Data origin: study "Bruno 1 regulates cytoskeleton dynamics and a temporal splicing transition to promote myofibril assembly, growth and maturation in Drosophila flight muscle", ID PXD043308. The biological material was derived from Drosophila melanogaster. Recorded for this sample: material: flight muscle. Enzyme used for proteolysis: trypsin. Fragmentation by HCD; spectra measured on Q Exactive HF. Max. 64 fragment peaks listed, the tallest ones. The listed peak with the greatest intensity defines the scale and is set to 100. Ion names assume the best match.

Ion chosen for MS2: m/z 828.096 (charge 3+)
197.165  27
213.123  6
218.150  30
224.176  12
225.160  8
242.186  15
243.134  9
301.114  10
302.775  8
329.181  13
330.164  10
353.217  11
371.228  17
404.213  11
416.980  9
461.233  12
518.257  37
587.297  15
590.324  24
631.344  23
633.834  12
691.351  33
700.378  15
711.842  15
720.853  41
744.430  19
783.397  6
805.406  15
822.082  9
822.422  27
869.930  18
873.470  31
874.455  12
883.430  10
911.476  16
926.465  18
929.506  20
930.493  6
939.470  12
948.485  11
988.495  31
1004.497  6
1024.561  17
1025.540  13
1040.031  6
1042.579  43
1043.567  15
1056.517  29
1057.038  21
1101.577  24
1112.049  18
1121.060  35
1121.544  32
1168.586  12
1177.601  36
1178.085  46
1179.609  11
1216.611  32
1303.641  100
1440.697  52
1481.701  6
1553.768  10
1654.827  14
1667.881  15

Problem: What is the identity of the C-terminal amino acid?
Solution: Residue: lysine (K).

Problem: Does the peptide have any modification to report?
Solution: Yes. Present: carbamidomethylation on E19.

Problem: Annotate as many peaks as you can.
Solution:
218.150 → y2 +AK
404.213 → y3 +E[+57.0215]
518.257 → y4 +N
631.344 → y5 +L
744.430 → y6 +L
873.470 → y7 +E
988.495 → y8 +D
1101.577 → y9 +L
1216.611 → y10 +D
1303.641 → y11 +S
1440.697 → y12 +H
720.853 → y12²⁺
1553.768 → y13 +L
1654.827 → y14 +T
948.485 → y16²⁺ +LQ
1056.517 → y18²⁺ +SE
1121.060 → y19²⁺ +E
1177.601 → y20²⁺ +L
242.186 → b2 +KL
371.228 → b3 +E
587.297 → b5 +SE
700.378 → b6 +L
929.506 → b8 +QT
1042.579 → b9 +L
590.324 → b10²⁺ +H
633.834 → b11²⁺ +S
691.351 → b12²⁺ +D
805.406 → b14²⁺ +LD
869.930 → b15²⁺ +E
926.465 → b16²⁺ +L
1040.031 → b18²⁺ +LN
1168.586 → b20²⁺ +E[+57.0215]A
711.842 → y12-H2O²⁺
883.430 → y15-NH3²⁺
939.470 → y16-H2O²⁺
1004.497 → y17-NH3²⁺
1112.049 → y19-H2O²⁺
224.176 → b2-H2O
225.160 → b2-NH3
353.217 → b3-H2O
911.476 → b8-H2O
1024.561 → b9-H2O
1025.540 → b9-NH3
822.082 → prec-H2O³⁺
822.422 → prec-NH3³⁺
243.134 → LE internal
301.114 → NE[+57.0215] internal
330.164 → LES internal

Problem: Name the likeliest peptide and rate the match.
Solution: KLESELQTLHSDLDELLNE[+57.0215]AK - probable, 90%

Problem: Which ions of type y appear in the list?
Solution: y2, y3, y4, y5, y6, y7, y8, y9, y10, y11, y12, y13, y14, y16, y18, y19 and y20.